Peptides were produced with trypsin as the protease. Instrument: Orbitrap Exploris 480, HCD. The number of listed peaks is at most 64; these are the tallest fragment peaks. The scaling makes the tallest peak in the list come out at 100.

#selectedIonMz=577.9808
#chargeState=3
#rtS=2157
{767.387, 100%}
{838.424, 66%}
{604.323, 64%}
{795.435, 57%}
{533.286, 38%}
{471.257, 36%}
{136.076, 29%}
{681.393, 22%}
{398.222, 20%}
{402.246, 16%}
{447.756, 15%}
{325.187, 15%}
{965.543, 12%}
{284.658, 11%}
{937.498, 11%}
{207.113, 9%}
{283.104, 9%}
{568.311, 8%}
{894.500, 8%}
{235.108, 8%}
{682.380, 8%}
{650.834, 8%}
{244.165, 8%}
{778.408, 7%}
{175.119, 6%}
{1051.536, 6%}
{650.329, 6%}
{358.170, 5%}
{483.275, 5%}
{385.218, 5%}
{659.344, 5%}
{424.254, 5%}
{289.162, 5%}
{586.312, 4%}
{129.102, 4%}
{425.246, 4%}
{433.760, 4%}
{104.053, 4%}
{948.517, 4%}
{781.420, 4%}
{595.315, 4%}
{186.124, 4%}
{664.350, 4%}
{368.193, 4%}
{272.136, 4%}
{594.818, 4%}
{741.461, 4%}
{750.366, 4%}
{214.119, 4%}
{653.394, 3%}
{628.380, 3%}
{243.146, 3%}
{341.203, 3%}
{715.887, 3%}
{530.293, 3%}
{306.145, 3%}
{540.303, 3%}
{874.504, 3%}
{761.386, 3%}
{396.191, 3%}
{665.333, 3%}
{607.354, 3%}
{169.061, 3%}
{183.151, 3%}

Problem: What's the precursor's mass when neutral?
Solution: 1730.921 Da, from (m/z − 1.00728) × 3.

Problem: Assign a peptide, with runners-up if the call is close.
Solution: NKDIPLNVAYAMLNR, probability 99%

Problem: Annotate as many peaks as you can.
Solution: [(175.119, "y1"), (289.162, "y2"), (402.246, "y3"), (533.286, "y4"), (604.323, "y5"), (767.387, "y6"), (838.424, "y7"), (937.498, "y8"), (1051.536, "y9"), (243.146, "b2"), (358.170, "b3"), (471.257, "b4"), (568.311, "b5"), (284.658, "b5++"), (681.393, "b6"), (341.203, "b6++"), (795.435, "b7"), (398.222, "b7++"), (894.500, "b8"), (447.756, "b8++"), (965.543, "b9"), (483.275, "b9++"), (272.136, "y2-NH3"), (385.218, "y3-NH3"), (750.366, "y6-NH3"), (778.408, "b7-NH3"), (948.517, "b9-NH3"), (653.394, "a6"), (186.124, "int(NV-CO)"), (207.113, "int(AY-CO)"), (214.119, "int(NV)"), (235.108, "int(AY)"), (306.145, "int(AYA)"), (325.187, "int(PLN)"), (424.254, "int(PLNV)"), (104.053, "immonium M"), (136.076, "immonium Y")]

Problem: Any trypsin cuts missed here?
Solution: 1, C-terminal to K2.